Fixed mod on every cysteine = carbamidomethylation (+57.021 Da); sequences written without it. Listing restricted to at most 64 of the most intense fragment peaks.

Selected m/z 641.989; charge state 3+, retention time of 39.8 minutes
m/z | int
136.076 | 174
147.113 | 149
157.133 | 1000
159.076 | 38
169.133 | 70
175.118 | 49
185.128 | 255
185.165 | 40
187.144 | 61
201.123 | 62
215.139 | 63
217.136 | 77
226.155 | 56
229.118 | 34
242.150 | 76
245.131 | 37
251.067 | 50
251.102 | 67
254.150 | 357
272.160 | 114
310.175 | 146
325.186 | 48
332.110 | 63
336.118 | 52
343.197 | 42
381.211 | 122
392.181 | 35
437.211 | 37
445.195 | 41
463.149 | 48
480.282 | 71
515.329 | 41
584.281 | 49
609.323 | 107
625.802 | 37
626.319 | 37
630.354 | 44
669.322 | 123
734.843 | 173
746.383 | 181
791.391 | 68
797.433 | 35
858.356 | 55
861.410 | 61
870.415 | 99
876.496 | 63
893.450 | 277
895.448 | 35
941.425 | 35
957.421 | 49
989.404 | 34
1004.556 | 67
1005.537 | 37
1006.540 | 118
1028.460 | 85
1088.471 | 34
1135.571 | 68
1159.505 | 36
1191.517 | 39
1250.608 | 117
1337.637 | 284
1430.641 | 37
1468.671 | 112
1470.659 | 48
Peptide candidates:
  AIGTLMSDEIFHEVAYK - 99%
Modifications: none | Matched intensity: 79% | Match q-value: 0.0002 | Measured neutral mass: 1922.945 Da
Peak assignments: imm. Y at 136.076, y1 at 147.113, a2 at 157.133, internal GT at 159.076, b2 at 185.128, internal TL-CO at 187.144, internal EV-CO at 201.123, internal TL at 215.139, internal LM-CO at 217.136, internal EV at 229.118, b3 at 242.150, internal LM at 245.131, internal IGT-H2O at 254.150, internal IGT at 272.160, y2 at 310.175, b4-H2O at 325.186, internal SDE at 332.110, b4 at 343.197, y3 at 381.211, internal HEVA at 437.211, internal SDEI at 445.195, internal MSDE at 463.149, y4 at 480.282, y5 at 609.323, y10++ at 625.802, y11++ at 669.322, y12++ at 734.843, y6 at 746.383, y13++ at 791.391, y15-H2O++ at 861.410, y15++ at 870.415, y7 at 893.450, y8 at 1006.540, y9 at 1135.571, y10 at 1250.608, y11 at 1337.637, y12 at 1468.671

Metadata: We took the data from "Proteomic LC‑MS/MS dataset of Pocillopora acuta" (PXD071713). The sample analysed here came from Pocillopora acuta. Pools of 10 larvae extracted with TFA and neutralised with Tris, reduced (TCEP), alkylated (chloroacetamide), trypsin-digested and C18-desalted. NanoLC on CSH C18 with a 45 min gradient, Q Exactive HF, positive ESI, Top20 DDA. Sample details: material: whole larvae (pool of 10); time: stage 4 settler. Cleaved with trypsin. Instrument: Q Exactive HF; fragmentation: HCD.